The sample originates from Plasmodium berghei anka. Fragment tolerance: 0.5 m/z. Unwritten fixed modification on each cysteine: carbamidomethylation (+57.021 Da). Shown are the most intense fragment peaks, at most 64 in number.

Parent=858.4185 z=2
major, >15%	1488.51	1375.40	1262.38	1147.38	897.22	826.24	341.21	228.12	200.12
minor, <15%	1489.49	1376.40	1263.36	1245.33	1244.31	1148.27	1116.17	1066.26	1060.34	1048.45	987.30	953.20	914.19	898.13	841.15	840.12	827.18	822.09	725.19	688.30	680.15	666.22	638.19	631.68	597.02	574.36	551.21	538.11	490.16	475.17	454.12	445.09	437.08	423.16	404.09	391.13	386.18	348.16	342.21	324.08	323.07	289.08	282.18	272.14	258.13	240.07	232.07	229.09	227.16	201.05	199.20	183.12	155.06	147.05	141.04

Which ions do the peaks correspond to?
147.05 y1+; 423.16 y3+; 538.11 y4+; 666.22 y5+; 826.24 y6+; 897.22 y7+; 1060.34 y8+; 1147.38 y9+; 574.36 y9++; 1262.38 y10+; 631.68 y10++; 1375.40 y11+; 688.30 y11++; 1488.51 y12+; 228.12 b2+; 341.21 b3+; 454.12 b4+; 1244.31 y10-H2O+; 323.07 b3-H2O+; 324.08 b3-NH3+; 437.08 b4-NH3+; 551.21 b5-H2O+; 638.19 b6-H2O+; 200.12 a2+; 827.18 y6+ 13C; 898.13 y7+ 13C; 1148.27 y9+ 13C; 1263.36 y10+ 13C; 1376.40 y11+ 13C; 1489.49 y12+ 13C

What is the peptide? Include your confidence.
NILIDSYACKDFEK
Est. probability: 99%
Could also be: -

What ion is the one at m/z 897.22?
The ion at m/z 897.22 is y7+, corresponding to the last 7 residues (ACKDFEK), charge 1+.

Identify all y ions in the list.
y1, y3, y4, y5, y6, y7, y8, y9, y10, y11 and y12.

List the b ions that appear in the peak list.
b2, b3 and b4.